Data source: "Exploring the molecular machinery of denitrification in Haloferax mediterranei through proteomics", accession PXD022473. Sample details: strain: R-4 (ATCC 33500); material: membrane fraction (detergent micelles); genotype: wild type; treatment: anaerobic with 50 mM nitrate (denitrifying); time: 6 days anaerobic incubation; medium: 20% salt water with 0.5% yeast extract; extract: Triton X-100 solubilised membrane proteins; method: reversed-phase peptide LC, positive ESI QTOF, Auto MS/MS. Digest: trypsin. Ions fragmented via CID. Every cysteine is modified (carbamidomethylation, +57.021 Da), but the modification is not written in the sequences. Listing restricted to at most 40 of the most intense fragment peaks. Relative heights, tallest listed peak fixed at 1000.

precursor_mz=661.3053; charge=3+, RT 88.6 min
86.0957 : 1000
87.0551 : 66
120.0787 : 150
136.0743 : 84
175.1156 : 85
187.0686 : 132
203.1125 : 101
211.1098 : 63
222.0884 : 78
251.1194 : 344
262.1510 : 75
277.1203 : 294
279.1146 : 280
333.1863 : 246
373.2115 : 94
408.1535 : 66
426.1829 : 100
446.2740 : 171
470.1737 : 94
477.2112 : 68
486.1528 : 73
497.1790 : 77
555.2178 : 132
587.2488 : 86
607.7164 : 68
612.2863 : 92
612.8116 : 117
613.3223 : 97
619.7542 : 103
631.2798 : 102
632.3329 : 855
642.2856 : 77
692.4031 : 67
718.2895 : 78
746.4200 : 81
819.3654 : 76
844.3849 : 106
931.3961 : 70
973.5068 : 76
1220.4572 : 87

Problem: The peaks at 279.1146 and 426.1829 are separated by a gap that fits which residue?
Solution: A residue mass of 147.0684, that of phenylalanine (F), matches the observed gap of 147.0683.

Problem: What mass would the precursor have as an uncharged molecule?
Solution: That works out to 1980.894 Da: (m/z − 1.00728) × 3.

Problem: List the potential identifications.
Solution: FMFEYGYANNLGELASR
Estimated confidence: firm

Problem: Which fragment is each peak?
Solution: 86.0957 -> immonium L/I, 632.3329 -> y6, 251.1194 -> a2, 279.1146 -> b2, 333.1863 -> y3, 446.2740 -> y4, 120.0787 -> immonium F, 187.0686 -> internal-GE, 555.2178 -> b4, 426.1829 -> b3, 373.2115 -> y7++, 612.2863 -> y16+++, 1220.4572 -> b10-NH3, 175.1156 -> y1, 136.0743 -> immonium Y, 718.2895 -> b5, 973.5068 -> y9, 262.1510 -> y2, 87.0551 -> immonium N, 408.1535 -> internal-MFE